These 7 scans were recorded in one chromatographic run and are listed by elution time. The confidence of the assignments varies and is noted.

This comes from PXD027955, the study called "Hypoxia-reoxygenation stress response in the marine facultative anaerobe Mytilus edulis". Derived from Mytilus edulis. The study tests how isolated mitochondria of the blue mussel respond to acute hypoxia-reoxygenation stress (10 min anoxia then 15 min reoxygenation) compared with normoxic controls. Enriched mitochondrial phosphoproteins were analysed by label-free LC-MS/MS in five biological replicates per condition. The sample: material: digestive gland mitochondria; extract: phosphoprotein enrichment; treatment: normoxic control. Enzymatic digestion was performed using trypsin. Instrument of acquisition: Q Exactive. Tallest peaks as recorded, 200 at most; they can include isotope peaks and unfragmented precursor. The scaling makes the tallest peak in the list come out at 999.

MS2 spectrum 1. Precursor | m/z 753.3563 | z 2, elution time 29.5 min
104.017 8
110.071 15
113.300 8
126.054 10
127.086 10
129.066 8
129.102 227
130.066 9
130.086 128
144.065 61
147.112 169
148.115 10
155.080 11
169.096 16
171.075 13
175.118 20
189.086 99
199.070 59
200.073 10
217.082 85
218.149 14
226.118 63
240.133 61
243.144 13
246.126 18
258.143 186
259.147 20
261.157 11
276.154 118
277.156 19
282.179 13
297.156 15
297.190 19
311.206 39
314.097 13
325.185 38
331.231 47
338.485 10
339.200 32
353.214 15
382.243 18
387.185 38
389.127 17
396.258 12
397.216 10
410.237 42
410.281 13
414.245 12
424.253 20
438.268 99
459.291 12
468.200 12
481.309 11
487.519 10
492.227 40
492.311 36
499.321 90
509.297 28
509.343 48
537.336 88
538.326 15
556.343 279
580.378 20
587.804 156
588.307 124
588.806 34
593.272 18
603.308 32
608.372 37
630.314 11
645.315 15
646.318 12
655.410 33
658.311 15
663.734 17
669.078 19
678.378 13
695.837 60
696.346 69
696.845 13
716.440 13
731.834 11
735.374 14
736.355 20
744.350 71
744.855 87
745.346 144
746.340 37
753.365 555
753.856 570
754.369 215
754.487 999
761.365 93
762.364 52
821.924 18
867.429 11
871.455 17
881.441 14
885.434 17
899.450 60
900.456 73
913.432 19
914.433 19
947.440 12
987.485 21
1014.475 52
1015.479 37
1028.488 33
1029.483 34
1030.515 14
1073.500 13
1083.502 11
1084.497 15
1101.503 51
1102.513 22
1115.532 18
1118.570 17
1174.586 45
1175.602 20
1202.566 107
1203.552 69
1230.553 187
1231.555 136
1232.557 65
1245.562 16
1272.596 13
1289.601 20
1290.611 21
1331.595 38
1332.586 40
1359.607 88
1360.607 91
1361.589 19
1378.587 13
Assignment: no confident match

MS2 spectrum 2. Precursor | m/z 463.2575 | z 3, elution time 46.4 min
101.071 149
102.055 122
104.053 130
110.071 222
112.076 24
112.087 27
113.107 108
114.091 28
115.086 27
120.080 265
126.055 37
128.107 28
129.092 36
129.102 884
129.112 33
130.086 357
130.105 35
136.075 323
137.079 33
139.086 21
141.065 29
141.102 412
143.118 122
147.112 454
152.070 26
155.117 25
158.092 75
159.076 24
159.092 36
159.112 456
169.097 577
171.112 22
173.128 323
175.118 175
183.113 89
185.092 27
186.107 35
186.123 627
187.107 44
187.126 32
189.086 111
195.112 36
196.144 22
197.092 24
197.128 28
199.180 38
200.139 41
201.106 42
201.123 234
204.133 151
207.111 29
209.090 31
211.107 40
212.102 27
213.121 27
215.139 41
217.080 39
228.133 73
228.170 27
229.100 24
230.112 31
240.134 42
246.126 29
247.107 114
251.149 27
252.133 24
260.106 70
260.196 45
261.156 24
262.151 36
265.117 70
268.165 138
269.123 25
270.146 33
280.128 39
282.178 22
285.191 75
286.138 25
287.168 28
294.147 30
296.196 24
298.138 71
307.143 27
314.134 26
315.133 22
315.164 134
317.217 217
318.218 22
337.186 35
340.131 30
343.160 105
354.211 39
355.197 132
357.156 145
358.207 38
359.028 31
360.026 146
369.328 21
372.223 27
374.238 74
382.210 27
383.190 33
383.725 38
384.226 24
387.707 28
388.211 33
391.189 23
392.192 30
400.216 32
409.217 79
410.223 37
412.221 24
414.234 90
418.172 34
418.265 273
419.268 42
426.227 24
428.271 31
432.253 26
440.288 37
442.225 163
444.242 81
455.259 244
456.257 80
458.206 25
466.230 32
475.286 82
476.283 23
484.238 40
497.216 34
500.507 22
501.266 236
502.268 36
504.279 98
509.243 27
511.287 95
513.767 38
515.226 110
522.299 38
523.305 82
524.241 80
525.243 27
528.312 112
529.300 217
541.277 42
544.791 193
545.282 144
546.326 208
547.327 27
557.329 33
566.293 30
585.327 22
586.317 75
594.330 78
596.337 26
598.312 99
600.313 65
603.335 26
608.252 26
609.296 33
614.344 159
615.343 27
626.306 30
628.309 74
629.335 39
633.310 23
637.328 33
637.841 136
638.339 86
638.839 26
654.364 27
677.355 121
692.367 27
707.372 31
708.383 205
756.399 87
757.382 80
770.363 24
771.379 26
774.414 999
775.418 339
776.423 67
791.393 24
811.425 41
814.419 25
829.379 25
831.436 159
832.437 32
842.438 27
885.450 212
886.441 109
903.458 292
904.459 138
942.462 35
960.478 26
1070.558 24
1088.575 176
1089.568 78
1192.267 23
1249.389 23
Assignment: ISVK(+57.02)EPMQTGIK, moderate
Interpreted peaks: 101.071 [imm(Q)] | 102.055 [imm(E)] | 104.053 [imm(M)] | 129.102 [y1-H2O] | 130.086 [y1-NH3] | 130.105 [y1-H2O isotope] | 147.112 [y1] | 159.112 [y3++] | 173.128 [a2] | 183.113 [b2-H2O] | 201.123 [b2] | 260.196 [y2] | 282.178 [b3-H2O] | 317.217 [y3] | 318.218 [y3 isotope] | 354.211 [internal SVK(+57.02)-H2O] | 357.156 [internal PMQ] | 372.223 [internal SVK(+57.02)] | 387.707 [y7++] | 400.216 [internal QTGI] | 412.221 [internal K(+57.02)EP] | 414.234 [internal VK(+57.02)E] | 418.172 [internal MQTG] | 418.265 [y4] | 419.268 [y4 isotope] | 458.206 [internal PMQT] | 501.266 [internal SVK(+57.02)E] | 502.268 [internal SVK(+57.02)E isotope] | 511.287 [internal VK(+57.02)EP] | 515.226 [internal PMQTG] | 528.312 [y5-H2O] | 529.300 [y5-NH3] | 544.791 [y9++] | 546.326 [y5] | 547.327 [y5 isotope] | 594.330 [y10++] | 596.337 [b5-H2O] | 614.344 [b5] | 615.343 [b5 isotope] | 628.309 [internal PMQTGI] | 637.841 [y11++] | 638.339 [y11++ isotope] | 638.839 [y11++ 2nd isotope] | 756.399 [y7-H2O] | 757.382 [y7-NH3] | 774.414 [y7] | 775.418 [y7 isotope] | 776.423 [y7 2nd isotope] | 842.438 [b7] | 885.450 [y8-H2O] | 903.458 [y8] | 904.459 [y8 isotope] | 1070.558 [y9-H2O] | 1088.575 [y9]

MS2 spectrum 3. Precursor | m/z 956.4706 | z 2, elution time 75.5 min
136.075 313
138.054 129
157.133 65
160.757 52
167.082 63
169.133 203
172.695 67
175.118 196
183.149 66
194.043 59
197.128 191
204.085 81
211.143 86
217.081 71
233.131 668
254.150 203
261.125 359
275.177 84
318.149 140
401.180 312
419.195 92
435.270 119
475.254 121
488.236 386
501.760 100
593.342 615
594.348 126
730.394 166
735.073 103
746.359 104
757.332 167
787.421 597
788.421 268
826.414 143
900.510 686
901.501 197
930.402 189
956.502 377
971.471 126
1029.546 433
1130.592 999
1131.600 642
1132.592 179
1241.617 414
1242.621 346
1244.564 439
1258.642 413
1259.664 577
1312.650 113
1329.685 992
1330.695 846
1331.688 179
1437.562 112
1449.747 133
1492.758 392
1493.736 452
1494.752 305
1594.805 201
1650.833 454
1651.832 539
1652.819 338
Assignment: M(+15.99)IGTYAQTELGHGTFIR isolated at M+1, very strong
Explained intensity: 67%
Interpreted peaks: 136.075 [imm(Y)] | 175.118 [y1] | 197.128 [b2-CH4SO] | 233.131 [a2] | 254.150 [b3-CH4SO] | 261.125 [b2] | 318.149 [b3] | 401.180 [b4-H2O] | 419.195 [b4] | 435.270 [y3] | 593.342 [y5] | 594.348 [y5 isotope] | 730.394 [y6] | 787.421 [y7] | 788.421 [y7 isotope] | 900.510 [y8] | 1029.546 [y9] | 1130.592 [y10] | 1131.600 [y10 isotope] | 1241.617 [y11-NH3] | 1242.621 [y11-NH3 isotope] | 1258.642 [y11] | 1312.650 [y12-NH3] | 1329.685 [y12] | 1330.695 [y12 isotope] | 1331.688 [y12 2nd isotope] | 1492.758 [y13] | 1650.833 [y15] | 1651.832 [y15 isotope]

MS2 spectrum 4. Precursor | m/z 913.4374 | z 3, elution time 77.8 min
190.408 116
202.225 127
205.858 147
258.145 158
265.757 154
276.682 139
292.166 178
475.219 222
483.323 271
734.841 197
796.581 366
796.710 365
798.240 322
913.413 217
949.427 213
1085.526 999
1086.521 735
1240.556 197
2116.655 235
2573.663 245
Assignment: FQGHDNHILEYNALPSSNFDKYK isolated at M+1, weak
Interpreted peaks: 292.166 [y2-H2O] | 475.219 [b8++] | 734.841 [b12++] | 949.427 [b8] | 1085.526 [y9] | 1086.521 [y9 isotope]

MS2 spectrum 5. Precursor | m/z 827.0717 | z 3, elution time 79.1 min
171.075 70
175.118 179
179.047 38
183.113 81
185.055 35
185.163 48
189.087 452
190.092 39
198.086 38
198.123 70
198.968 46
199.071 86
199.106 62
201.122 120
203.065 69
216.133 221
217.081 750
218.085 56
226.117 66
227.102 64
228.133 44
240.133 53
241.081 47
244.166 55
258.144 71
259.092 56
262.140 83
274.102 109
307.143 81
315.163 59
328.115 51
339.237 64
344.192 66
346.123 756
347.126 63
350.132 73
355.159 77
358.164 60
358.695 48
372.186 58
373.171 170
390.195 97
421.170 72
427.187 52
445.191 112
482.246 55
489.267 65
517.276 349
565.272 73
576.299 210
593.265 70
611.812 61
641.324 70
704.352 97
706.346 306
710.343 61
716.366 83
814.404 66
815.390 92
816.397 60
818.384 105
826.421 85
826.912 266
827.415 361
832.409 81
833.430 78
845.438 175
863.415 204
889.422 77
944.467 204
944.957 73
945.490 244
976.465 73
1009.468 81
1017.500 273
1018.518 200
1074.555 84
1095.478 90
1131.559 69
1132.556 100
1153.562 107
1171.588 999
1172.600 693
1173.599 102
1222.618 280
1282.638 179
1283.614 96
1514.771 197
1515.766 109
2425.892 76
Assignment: SEEVFSDAVSKQPELQQSVQDK isolated at M+1, very strong
Explained intensity: 60%
Interpreted peaks: 185.055 [internal SD-H2O] | 189.087 [a2] | 190.092 [a2 isotope] | 198.123 [internal QP-CO] | 199.071 [b2-H2O] | 199.106 [internal PE-CO] | 203.065 [internal SD] | 216.133 [internal SK] | 217.081 [b2] | 218.085 [b2 isotope] | 226.117 [internal QP] | 227.102 [internal PE] | 228.133 [internal VQ] | 240.133 [internal AVS-H2O] | 241.081 [internal EE-H2O] | 258.144 [internal AVS] | 259.092 [internal EE] | 262.140 [y2] | 274.102 [internal SDA] | 315.163 [internal QSV] | 328.115 [b3-H2O] | 344.192 [internal SKQ] | 346.123 [b3] | 347.126 [b3 isotope] | 350.132 [internal FSD] | 355.159 [internal QPE] | 372.186 [y3-H2O] | 373.171 [y3-NH3] | 390.195 [y3] | 421.170 [internal FSDA] | 445.191 [b4] | 489.267 [y4] | 576.299 [y5] | 641.324 [y11-H2O++] | 704.352 [y6] | 814.404 [y7-H2O] | 815.390 [y7-NH3] | 816.397 [y7-NH3 isotope] | 832.409 [y7] | 945.490 [y8] | 1017.500 [y18++] | 1131.559 [y20++] | 1171.588 [y10] | 1172.600 [y10 isotope] | 1173.599 [y10 2nd isotope] | 1514.771 [y13] | 1515.766 [y13 isotope]

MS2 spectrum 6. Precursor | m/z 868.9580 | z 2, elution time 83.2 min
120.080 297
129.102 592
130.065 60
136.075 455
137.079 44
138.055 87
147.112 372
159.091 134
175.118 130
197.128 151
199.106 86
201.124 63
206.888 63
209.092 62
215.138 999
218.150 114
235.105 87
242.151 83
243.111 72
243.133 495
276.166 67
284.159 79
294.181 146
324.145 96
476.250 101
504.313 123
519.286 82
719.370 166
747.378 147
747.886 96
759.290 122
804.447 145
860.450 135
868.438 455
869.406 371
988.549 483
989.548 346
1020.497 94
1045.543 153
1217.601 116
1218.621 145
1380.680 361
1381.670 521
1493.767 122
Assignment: EIIYNDIRPQEFAK isolated at M+1, very strong
Explained intensity: 60%
Interpreted peaks: 120.080 [imm(F)] | 129.102 [y1-H2O] | 136.075 [imm(Y)] | 137.079 [imm(Y) isotope] | 147.112 [y1] | 201.124 [y2-NH3] | 215.138 [a2] | 218.150 [y2] | 243.133 [b2] | 476.250 [y4-H2O] | 519.286 [b4] | 719.370 [y6] | 747.378 [y12++] | 747.886 [y12++ isotope] | 988.549 [y8] | 989.548 [y8 isotope] | 1217.601 [y10] | 1380.680 [y11] | 1493.767 [y12]

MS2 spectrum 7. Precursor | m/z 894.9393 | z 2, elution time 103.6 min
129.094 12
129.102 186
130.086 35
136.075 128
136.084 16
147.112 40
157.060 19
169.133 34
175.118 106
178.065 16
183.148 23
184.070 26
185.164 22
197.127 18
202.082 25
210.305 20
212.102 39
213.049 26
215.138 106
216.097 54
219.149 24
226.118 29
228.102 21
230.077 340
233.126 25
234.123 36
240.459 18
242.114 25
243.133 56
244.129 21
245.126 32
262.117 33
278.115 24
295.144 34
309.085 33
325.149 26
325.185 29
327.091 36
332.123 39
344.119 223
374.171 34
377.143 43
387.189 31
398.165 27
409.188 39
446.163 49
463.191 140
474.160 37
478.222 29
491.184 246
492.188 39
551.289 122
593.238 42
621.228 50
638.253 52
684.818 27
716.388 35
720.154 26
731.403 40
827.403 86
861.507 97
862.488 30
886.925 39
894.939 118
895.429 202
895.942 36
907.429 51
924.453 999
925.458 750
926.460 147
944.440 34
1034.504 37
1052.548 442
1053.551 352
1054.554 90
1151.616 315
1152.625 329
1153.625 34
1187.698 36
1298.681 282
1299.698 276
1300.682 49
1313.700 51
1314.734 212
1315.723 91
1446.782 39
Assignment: NDNFFVKPFE(+14.02)SQFR, moderate; else NDNFFVKPFESQFR(+14.02), very weak
Interpreted peaks under the best match: 175.118 [y1] | 202.082 [a2] | 213.049 [b2-NH3] | 216.097 [internal SQ] | 230.077 [b2] | 234.123 [internal NF-CO] | 245.126 [internal PF] | 262.117 [internal NF] | 295.144 [internal FF] | 327.091 [b3-NH3] | 344.119 [b3] | 377.143 [internal DNF] | 409.188 [internal NFF] | 463.191 [a4] | 474.160 [b4-NH3] | 491.184 [b4] | 492.188 [b4 isotope] | 621.228 [b5-NH3] | 638.253 [b5] | 827.403 [y6] | 894.939 [p++] | 907.429 [y7-NH3] | 924.453 [y7] | 925.458 [y7 isotope] | 926.460 [y7 2nd isotope] | 1052.548 [y8] | 1053.551 [y8 isotope] | 1054.554 [y8 2nd isotope] | 1151.616 [y9] | 1152.625 [y9 isotope] | 1153.625 [y9 2nd isotope] | 1298.681 [y10]